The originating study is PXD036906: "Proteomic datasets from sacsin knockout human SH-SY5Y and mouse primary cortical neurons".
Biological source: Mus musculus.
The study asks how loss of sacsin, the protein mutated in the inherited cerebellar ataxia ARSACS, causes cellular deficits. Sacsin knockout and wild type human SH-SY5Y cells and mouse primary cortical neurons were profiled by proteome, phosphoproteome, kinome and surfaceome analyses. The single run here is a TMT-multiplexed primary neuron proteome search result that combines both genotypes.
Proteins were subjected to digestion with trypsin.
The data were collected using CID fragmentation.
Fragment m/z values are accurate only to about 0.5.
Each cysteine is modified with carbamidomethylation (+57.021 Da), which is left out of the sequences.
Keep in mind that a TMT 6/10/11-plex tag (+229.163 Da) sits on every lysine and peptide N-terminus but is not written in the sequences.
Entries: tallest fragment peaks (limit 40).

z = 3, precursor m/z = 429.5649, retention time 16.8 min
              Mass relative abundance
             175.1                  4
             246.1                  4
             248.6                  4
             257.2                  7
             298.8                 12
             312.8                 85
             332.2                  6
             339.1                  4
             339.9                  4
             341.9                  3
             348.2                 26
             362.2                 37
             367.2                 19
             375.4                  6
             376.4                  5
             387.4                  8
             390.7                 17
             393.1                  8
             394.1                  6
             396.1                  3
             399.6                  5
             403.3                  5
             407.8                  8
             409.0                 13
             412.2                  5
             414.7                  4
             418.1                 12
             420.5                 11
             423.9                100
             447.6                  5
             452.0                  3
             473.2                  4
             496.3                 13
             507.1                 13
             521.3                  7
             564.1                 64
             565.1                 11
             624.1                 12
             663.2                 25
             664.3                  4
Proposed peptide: HEQVGNFAR, almost certain, 99%
PTMs: only the fixed ones; Chemical formula: C53[13C]4H88N17[15N]O16; Calculated mass: 1285.6730 Da; Cleavages seen: 8 of 8; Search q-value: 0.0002; From protein: Elongin-A (Eloa, Q8CB77); Location: 58-66; Observed mass: 1285.673 Da
Matched peaks:
312.8	b3^2
564.1	y5
362.2	b4^2
663.2	y6
367.2	b1
390.7	b5^2
507.1	y4
496.3	b2
624.1	b3
565.1	y5 M+1
393.1	y3
521.3	b7^2
332.2	y6^2
447.6	b6^2
248.6	b2^2
246.1	y2
664.3	y6 M+1
339.1	a1
175.1	y1
396.1	y7^2